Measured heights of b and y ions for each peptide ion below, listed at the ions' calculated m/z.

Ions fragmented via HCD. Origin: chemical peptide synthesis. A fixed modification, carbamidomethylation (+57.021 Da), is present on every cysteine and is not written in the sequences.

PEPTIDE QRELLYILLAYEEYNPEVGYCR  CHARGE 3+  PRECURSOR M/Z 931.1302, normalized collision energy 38
> 175.119 <15.9%> [y1]
> 335.150 <8.9%> [y2]
> 402.224 <14.9%> [b6^2]
> 414.210 <3.5%> [b3]
> 440.703 <3.8%> [y7^2]
> 458.766 <24.6%> [b7^2]
> 498.213 <5.9%> [y3]
> 515.308 <18.8%> [b8^2]
> 527.294 <3.3%> [b4]
> 555.234 <47.9%> [y4]
> 571.850 <8.4%> [b9^2]
> 640.378 <17.8%> [b5]
> 654.303 <37.5%> [y5]
> 783.345 <10.7%> [y6]
> 803.441 <58.8%> [b6]
> 880.398 <100.0%> [y7]
> 916.525 <69.6%> [b7]
> 994.441 <30.8%> [y8]
> 1029.609 <53.1%> [b8]
> 1142.693 <16.0%> [b9]
> 1157.504 <23.7%> [y9]
> 1213.730 <23.5%> [b10]
> 1286.547 <19.8%> [y10]
> 1376.794 <3.1%> [b11]
> 1415.590 <17.3%> [y11]
> 1505.836 <3.3%> [b12]
> 1578.653 <9.2%> [y12]
> 1634.879 <4.5%> [b13]
> 1649.690 <8.6%> [y13]

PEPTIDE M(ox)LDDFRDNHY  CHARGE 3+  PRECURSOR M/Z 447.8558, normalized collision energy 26
> 182.081 <10.5%> [y1]
> 261.127 <3.7%> [b2]
> 319.140 <2.5%> [y2]
> 352.659 <2.3%> [y5^2]
> 376.154 <1.7%> [b3]
> 426.193 <100.0%> [y6^2]
> 433.183 <4.8%> [y3]
> 483.707 <10.2%> [y7^2]
> 491.181 <6.9%> [b4]
> 512.214 <4.3%> [b8^2]
> 541.220 <52.4%> [y8^2]
> 548.210 <2.1%> [y4]
> 580.743 <1.4%> [b9^2]
> 597.762 <21.7%> [y9^2]
> 704.311 <0.3%> [y5]
> 851.379 <0.2%> [y6]
> 966.406 <0.3%> [y7]
> 1023.420 <1.6%> [b8]

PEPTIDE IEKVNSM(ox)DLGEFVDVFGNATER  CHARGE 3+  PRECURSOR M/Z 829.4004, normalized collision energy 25
> 175.119 <5.1%> [y1]
> 243.134 <5.5%> [b2]
> 304.162 <4.3%> [y2]
> 371.229 <3.5%> [b3]
> 397.693 <6.6%> [y7^2]
> 405.209 <9.1%> [y3]
> 447.227 <3.0%> [y8^2]
> 467.221 <3.2%> [b8^2]
> 470.297 <5.4%> [b4]
> 476.246 <5.0%> [y4]
> 552.274 <1.8%> [b10^2]
> 554.275 <3.1%> [y10^2]
> 584.340 <4.2%> [b5]
> 590.289 <13.6%> [y5]
> 616.795 <16.1%> [b11^2]
> 627.809 <3.0%> [y11^2]
> 647.311 <76.0%> [y6]
> 671.372 <2.5%> [b6]
> 690.329 <18.6%> [b12^2]
> 739.863 <8.1%> [b13^2]
> 777.383 <5.2%> [y14^2]
> 794.379 <100.0%> [y7]
> 797.377 <46.9%> [b14^2]
> 818.408 <4.3%> [b7]
> 846.911 <11.9%> [b15^2]
> 893.448 <24.0%> [y8]
> 933.435 <6.0%> [b8]
> 1008.474 <75.1%> [y9]
> 1046.519 <8.0%> [b9]
> 1103.540 <4.5%> [b10]
> 1107.543 <17.5%> [y10]
> 1122.534 <4.2%> [y20^2]
> 1232.583 <16.5%> [b11]
> 1254.611 <8.3%> [y11]
> 1379.651 <9.6%> [b12]
> 1440.675 <3.9%> [y13]
> 1478.720 <2.3%> [b13]
> 1593.746 <4.1%> [b14]
> 1692.815 <2.5%> [b15]

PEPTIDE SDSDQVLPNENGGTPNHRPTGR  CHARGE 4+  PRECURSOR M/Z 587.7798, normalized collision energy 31
> 175.119 <6.7%> [y1]
> 203.066 <24.9%> [b2]
> 405.125 <6.7%> [b4]
> 467.752 <20.8%> [y8^2]
> 518.276 <7.2%> [y9^2]
> 533.184 <11.0%> [b5]
> 535.261 <100.0%> [y15^3]
> 546.786 <19.8%> [y10^2]
> 572.956 <44.0%> [y16^3]
> 575.297 <73.8%> [y11^2]
> 696.840 <33.7%> [y13^2]
> 745.336 <30.8%> [b7]
> 753.861 <39.8%> [y14^2]
> 754.360 <23.2%> [y21^3]
> 802.388 <77.2%> [y15^2]
> 842.389 <3.7%> [b8]
> 858.930 <8.1%> [y16^2]

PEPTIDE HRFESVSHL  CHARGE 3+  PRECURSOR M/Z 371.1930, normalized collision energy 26
> 132.102 <39.1%> [y1]
> 147.587 <15.5%> [b2^2]
> 221.121 <4.2%> [b3^2]
> 269.161 <17.9%> [y2]
> 271.650 <21.9%> [y5^2]
> 285.643 <26.9%> [b4^2]
> 294.167 <10.0%> [b2]
> 329.159 <29.3%> [b5^2]
> 356.193 <27.6%> [y3]
> 378.693 <29.7%> [b6^2]
> 422.209 <100.0%> [b7^2]
> 455.261 <7.7%> [y4]
> 487.756 <19.9%> [y8^2]
> 490.738 <20.6%> [b8^2]
> 542.293 <17.1%> [y5]
> 570.278 <9.4%> [b4]
> 657.310 <23.7%> [b5]
> 756.379 <31.6%> [b6]
> 818.404 <5.6%> [y7]
> 843.411 <60.9%> [b7]

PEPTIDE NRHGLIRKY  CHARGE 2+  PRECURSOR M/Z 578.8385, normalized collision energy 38
> 182.081 <100.0%> [y1]
> 271.151 <22.9%> [b2]
> 289.662 <5.7%> [b5^2]
> 310.176 <18.2%> [y2]
> 424.254 <15.8%> [b7^2]
> 443.767 <23.0%> [y7^2]
> 465.232 <11.7%> [b4]
> 488.302 <43.8%> [b8^2]
> 578.316 <41.1%> [b5]
> 691.400 <13.3%> [b6]
> 749.467 <39.6%> [y6]
> 886.526 <38.4%> [y7]

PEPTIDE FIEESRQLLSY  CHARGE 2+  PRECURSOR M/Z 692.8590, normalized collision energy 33
> 182.081 <76.8%> [y1]
> 261.160 <49.3%> [b2]
> 269.113 <100.0%> [y2]
> 381.693 <1.5%> [b6^2]
> 382.197 <3.4%> [y3]
> 390.202 <11.2%> [b3]
> 445.722 <18.5%> [b7^2]
> 519.245 <2.5%> [b4]
> 558.806 <0.3%> [b9^2]
> 606.277 <0.4%> [b5]
> 623.340 <0.4%> [y5]
> 762.378 <10.7%> [b6]
> 779.441 <5.1%> [y6]
> 866.473 <21.5%> [y7]
> 890.437 <23.5%> [b7]
> 995.516 <21.8%> [y8]
> 1003.521 <34.9%> [b8]
> 1116.605 <27.9%> [b9]
> 1124.558 <77.6%> [y9]
> 1203.637 <5.5%> [b10]
> 1237.642 <5.1%> [y10]

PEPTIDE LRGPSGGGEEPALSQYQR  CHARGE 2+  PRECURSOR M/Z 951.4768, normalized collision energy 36
> 175.119 <63.6%> [y1]
> 270.192 <27.5%> [b2]
> 303.178 <10.2%> [y2]
> 406.206 <6.9%> [b9^2]
> 466.241 <9.5%> [y3]
> 554.773 <14.8%> [b12^2]
> 594.299 <8.7%> [y4]
> 681.331 <18.1%> [y5]
> 794.416 <13.4%> [y6]
> 811.406 <18.6%> [b9]
> 865.453 <8.7%> [y7]
> 940.448 <59.4%> [b10]
> 962.505 <100.0%> [y8]
> 1091.548 <26.2%> [y9]
> 1108.538 <21.9%> [b12]
> 1221.622 <23.4%> [b13]
> 1308.654 <12.0%> [b14]
> 1334.634 <15.8%> [y12]
> 1391.655 <15.0%> [y13]
> 1436.713 <13.0%> [b15]
> 1478.687 <13.7%> [y14]
> 1575.740 <12.3%> [y15]
> 1632.761 <23.7%> [y16]